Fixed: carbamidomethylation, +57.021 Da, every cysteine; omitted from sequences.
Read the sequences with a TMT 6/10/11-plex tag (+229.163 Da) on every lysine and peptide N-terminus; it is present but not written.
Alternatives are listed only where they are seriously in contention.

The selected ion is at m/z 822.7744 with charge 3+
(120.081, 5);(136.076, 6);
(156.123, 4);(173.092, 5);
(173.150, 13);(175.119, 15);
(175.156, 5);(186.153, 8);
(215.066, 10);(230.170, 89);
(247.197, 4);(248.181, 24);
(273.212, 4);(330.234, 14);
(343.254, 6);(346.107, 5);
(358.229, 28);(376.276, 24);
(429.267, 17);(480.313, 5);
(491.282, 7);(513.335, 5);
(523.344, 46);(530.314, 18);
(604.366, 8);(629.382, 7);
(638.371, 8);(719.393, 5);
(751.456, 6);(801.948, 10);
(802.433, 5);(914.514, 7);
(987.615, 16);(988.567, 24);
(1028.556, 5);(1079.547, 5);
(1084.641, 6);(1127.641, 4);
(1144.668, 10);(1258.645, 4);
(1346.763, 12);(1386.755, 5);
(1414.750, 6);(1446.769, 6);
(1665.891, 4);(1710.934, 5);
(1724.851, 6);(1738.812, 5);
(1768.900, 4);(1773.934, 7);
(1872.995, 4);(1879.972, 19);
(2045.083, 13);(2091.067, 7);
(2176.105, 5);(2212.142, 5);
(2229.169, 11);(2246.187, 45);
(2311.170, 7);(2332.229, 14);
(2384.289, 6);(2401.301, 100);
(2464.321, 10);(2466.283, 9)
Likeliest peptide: QATVGDINTERPGM(+15.99)LDFK (0.60) or QATVGDINTERP(+15.99)GMLDFK (0.40)
The peaks do not settle the modification site.
Assignments under the best match:
- 376.28: y1 +K
- 523.34: y2 +F
- 638.37: y3 +D
- 751.46: y4 +L
- 1665.89: y12
- 358.23: b1 +Q
- 429.27: b2 +A
- 530.31: b3 +T
- 629.38: b4 +V
- 914.51: b7 +GDI
- 1028.56: b8 +N
- 1258.65: b10 +TE
- 1414.75: b11 +R
- 988.57: y7-CH4SO
- 1144.67: y8-CH4SO
- 1773.93: y14-CH4SO
- 1873.00: y15-CH4SO
- 2045.08: y17-CH4SO
- 1879.97: b16-CH4SO
- 330.23: a1
- 1386.76: a11
- 120.08: imm F
- 230.17: tag ion

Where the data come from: Experimental condition: organism: Gammarus lacustris; material: whole body; mixed conditions: heat shock (24.6 °C, 24 h), control 6 °C before and after exposition, pooled reference. Proteolysis was carried out with trypsin. For these measurements the instrument was Q Exactive. These are deconvoluted peaks, so an ion of higher charge, the precursor included, can appear at its 1+ m/z.